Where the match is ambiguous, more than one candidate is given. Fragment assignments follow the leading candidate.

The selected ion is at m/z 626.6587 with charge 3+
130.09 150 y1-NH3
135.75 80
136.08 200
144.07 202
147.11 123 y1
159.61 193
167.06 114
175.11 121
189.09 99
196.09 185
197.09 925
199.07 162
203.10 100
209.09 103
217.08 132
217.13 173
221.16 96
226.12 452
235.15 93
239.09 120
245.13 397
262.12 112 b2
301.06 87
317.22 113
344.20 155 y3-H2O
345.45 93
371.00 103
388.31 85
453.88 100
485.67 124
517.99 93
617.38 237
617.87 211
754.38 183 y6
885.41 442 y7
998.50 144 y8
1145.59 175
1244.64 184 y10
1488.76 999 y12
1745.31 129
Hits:
#1 FNKPFVFLMIEQNTK with a sodium ion in place of a proton (+21.982 Da) (unlocalised) (confidence 0.90)
Organism: Homo sapiens | Precursor neutral mass: 1876.954 Da

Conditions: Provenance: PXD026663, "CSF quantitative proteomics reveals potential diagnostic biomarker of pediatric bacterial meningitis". The analysed material came from Homo sapiens. Recorded for this sample: material: cerebrospinal fluid. The proteins had been digested by trypsin. Instrument for these spectra: Q Exactive. Note that fragments of known charge are reported as if singly charged.